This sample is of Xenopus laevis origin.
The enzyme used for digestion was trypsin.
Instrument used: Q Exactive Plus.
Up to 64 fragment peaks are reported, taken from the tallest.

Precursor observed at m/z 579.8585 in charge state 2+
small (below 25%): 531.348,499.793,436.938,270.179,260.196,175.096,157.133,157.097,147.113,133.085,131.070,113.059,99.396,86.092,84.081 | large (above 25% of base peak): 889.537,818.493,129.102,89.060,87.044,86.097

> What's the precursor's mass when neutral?
The neutral mass is 1157.702 Da, from (m/z − 1.00728) × 2.

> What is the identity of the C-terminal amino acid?
It is lysine (K).

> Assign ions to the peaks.
y1 +K 147.113
y2 +L 260.196
y5 +GTI 531.348
y8 +SSI 818.493
y9 +A 889.537
b2 +GV 157.097
b3 +I 270.179
a2 129.102
imm K-NH3 84.081
imm L/I 86.097

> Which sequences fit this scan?
GVIASSIGTILK
Match probability: 99%

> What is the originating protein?
CTP synthase 1-A (ctps1-a, Q5XHA8), residues 17 to 28 (not unique: other genes encoding it, 1).